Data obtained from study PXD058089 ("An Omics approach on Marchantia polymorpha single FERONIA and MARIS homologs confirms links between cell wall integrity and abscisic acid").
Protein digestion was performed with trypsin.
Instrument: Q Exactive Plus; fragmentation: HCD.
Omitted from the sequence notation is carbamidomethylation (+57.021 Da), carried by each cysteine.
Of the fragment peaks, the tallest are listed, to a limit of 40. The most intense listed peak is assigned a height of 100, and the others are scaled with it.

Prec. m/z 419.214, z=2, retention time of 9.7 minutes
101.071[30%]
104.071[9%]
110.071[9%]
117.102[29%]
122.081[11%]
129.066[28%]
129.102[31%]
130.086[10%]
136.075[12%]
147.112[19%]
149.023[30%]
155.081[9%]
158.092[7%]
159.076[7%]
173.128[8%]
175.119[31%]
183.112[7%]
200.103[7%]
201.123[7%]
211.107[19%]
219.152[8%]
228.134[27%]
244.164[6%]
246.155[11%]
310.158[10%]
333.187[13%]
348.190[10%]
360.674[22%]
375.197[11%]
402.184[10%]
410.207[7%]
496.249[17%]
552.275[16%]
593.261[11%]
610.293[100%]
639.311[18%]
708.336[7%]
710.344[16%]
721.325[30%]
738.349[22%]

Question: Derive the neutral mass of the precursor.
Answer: From (m/z − 1.00728) × 2 we get 836.413 Da.

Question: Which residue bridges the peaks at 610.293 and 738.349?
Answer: The two peaks differ by 128.056; this matches glutamine (Q), residue mass 128.059.

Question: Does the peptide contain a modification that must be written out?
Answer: No.

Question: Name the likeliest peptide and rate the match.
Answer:
1. VQNYSAR [0.99]

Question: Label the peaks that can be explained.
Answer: imm(Q) at 101.071; imm(Y) at 136.075; y1-17 at 158.092; int SA at 159.076; y1 at 175.119; b2-17 at 211.107; b2 at 228.134; y2 at 246.155; y3 at 333.187; y6-18^2 at 360.674; parent-18^2 at 410.207; y4 at 496.249; y5-17 at 593.261; y5 at 610.293; y6-17 at 721.325; y6 at 738.349

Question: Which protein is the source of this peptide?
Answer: Uncharacterized protein (AXG93_4456s1030, A0A176VSC7), residues 118 to 124; number of other genes with the same peptide: 1.

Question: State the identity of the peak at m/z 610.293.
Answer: The annotation at m/z 610.293 is y5, which stands for the last 5 residues (NYSAR), charge 1+.